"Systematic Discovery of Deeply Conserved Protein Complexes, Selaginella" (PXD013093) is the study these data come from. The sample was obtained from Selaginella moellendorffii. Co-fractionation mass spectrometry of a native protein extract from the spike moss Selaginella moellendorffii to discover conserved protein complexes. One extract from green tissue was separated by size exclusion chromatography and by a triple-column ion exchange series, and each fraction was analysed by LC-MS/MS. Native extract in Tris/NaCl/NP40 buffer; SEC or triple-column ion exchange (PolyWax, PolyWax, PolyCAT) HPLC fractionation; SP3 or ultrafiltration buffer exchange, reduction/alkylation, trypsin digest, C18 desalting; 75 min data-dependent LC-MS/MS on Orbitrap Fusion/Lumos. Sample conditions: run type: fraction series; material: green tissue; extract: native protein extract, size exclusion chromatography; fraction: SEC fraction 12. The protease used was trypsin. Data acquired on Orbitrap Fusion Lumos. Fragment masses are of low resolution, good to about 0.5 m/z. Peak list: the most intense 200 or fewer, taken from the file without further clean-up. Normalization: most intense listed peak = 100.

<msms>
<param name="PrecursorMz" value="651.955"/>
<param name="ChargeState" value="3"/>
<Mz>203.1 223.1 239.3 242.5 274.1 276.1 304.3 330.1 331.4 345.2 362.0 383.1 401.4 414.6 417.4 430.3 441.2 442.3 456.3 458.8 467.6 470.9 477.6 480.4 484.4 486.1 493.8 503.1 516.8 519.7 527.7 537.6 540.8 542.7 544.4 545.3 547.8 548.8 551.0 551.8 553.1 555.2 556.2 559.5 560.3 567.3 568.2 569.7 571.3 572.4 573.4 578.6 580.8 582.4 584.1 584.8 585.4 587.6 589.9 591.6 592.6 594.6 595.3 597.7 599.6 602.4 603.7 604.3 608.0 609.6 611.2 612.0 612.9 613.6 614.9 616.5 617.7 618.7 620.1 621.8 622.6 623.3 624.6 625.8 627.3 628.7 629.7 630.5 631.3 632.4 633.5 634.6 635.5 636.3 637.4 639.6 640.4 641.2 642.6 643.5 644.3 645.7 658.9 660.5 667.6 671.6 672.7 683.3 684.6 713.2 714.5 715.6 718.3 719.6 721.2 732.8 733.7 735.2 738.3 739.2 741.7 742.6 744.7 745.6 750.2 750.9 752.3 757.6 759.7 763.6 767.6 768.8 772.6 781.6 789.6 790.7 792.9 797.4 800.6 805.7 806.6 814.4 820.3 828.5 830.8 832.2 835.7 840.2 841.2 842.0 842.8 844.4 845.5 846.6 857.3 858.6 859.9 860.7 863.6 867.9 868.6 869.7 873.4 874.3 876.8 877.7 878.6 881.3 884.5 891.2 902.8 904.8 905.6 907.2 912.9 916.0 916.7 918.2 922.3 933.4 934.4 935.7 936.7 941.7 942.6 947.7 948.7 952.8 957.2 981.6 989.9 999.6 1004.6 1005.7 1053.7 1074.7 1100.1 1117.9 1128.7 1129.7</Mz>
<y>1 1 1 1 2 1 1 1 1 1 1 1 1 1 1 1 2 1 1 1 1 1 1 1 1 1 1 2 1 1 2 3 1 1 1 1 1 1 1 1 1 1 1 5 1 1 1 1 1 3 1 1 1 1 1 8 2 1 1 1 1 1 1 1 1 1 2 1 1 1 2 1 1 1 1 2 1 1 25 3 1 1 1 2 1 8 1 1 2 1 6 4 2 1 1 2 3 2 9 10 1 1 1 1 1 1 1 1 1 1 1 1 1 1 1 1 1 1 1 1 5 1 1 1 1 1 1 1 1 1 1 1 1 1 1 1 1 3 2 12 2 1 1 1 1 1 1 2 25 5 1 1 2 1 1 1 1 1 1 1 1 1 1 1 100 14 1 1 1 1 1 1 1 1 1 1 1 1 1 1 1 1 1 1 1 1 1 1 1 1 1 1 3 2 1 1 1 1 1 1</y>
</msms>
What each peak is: y15^2+ (876.8), y10^2+ (620.1), y14^2+ (841.2), y13^2+ (805.7), y15^3+ (584.8), y12^2+ (741.7)
Peptide call: AMAAQNEFEAQDDKEEK
Confidence: 90%
Lower-ranked matches: none
Cleavages seen: 5 of 16
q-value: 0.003
Observed mass: 1952.843 Da